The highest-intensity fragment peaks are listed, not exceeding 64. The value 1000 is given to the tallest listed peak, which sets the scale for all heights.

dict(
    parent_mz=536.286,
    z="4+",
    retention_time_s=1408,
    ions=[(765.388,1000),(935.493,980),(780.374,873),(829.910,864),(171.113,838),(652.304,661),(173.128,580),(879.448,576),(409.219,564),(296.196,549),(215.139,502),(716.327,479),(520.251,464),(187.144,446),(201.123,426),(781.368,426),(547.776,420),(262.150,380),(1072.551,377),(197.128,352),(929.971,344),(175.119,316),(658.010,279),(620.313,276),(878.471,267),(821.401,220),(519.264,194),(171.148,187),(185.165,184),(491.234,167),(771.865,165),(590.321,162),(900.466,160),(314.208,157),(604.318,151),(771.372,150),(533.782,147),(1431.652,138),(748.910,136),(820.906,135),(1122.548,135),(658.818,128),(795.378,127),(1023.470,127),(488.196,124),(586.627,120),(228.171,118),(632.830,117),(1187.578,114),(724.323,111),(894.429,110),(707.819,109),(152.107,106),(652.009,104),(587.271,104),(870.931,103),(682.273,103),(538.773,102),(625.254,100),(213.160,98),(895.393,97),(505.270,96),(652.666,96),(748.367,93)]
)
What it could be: not identified
Precursor neutral mass: 2141.115 Da

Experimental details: Taxon: Homo sapiens. Sample conditions: material: cell-derived xenograft tumor; extract: HA-agarose immunoprecipitate, tryptic digest. The digesting enzyme was trypsin. Setup: Q Exactive HF, HCD.